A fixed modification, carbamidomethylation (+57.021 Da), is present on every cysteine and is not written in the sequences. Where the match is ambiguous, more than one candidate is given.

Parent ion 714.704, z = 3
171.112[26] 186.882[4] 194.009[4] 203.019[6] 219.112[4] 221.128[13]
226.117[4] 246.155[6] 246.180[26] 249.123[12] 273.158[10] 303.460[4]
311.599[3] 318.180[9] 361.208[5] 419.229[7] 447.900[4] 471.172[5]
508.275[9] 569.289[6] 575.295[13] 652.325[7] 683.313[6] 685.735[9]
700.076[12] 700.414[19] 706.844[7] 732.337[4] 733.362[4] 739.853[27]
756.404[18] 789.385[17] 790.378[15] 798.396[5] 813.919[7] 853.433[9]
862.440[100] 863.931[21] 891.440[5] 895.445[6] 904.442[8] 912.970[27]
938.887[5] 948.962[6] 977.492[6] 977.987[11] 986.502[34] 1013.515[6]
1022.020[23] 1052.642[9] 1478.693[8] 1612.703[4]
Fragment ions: y_2 +VK (246.18), y_3 +D (361.21), y_4 +F (508.28), y_13++ (756.40), y_14++ +D (813.92), y_15++ +P (862.44), y_16++ +T (912.97), y_17++ +F (986.50), y_18++ +A (1022.02), b_2 +VA (171.11), b_3 +F (318.18), b_4 +T (419.23), b_16++ (891.44), b_17++ +D (948.96), y_15-H2O++ (853.43), y_16-NH3++ (904.44), y_17-H2O++ (977.49), y_17-NH3++ (977.99), y_18-NH3++ (1013.52), internal AF (219.11), internal FT-CO (221.13), internal FT (249.12), internal PDEE (471.17)
Candidate: VAFTPDEEIGRGPHKFDVK
Confidence: 99%
Mods: none | Formula: C97H148N26O29 | Calculated monoisotopic mass: 2141.0906 Da | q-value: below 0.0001 | Protein match: Peptidase T (pepT, A0ABM5M2F4) | Position in protein: 170-188 | Protein's organism: Bacillus atrophaeus | Precursor neutral mass: 2141.090 Da

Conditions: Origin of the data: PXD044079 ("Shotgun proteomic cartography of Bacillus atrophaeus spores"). Species: Bacillus atrophaeus ATCC 9372. Spore proteins briefly migrated on SDS-PAGE, excised as a single band, trypsin digested, and analysed by LC-MS/MS on a Q Exactive HF. Sample conditions: strain: ATCC 9372; material: spores; extract: SDS-PAGE single band, trypsin digest. Protein cleavage by trypsin. Analysis was carried out on Q Exactive HF.